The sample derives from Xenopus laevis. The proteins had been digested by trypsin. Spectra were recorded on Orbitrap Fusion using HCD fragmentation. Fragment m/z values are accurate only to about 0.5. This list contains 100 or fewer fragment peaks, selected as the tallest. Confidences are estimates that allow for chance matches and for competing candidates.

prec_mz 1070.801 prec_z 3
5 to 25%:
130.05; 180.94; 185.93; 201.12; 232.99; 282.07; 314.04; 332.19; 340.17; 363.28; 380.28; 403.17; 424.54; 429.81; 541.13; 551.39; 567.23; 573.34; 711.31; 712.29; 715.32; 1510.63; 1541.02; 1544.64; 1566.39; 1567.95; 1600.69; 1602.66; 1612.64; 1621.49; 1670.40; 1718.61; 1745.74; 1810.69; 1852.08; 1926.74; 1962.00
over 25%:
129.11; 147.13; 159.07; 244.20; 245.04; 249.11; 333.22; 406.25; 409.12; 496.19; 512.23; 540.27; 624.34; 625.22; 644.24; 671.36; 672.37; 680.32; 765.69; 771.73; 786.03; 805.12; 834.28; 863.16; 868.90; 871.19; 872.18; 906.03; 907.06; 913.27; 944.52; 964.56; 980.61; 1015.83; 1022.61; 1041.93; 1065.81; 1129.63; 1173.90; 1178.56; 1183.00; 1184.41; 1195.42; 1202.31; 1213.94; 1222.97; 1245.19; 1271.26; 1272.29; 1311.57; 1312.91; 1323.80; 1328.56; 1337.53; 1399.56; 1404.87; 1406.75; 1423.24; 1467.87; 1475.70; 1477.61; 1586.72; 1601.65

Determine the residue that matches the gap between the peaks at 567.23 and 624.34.
The gap comes to 57.11. The residue that fits is glycine (G), residue mass 57.02.

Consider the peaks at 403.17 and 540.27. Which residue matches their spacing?
The interval measures 137.10 and matches histidine (H), residue mass 137.06.

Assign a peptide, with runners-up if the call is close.
MTVAHMWFDNQIHEADTTENQSGASFDK
Reliability: 99%

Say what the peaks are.
y1 (147.13), y3 (409.12), y4 (496.19), y5 (567.23), y6 (624.34), y7 (711.31), y13 (1399.56), y16 2+ (868.90), y24 2+ (1404.87), b2 (232.99), b3 (332.19), b4 (403.17), b5 (540.27), b6 (671.36), b14 2+ (871.19), b16 (1926.74), b19 2+ (1129.63), b21 3+ (834.28), b22 3+ (863.16), y1-H2O (129.11), b3-H2O (314.04), imm. W (159.07)

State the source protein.
Sodium/potassium-transporting ATPase subunit alpha-1 (atp1a1, Q92123), residues 388 to 415; the same sequence is also encoded elsewhere (other genes: 4).

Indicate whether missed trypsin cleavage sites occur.
The peptide contains none.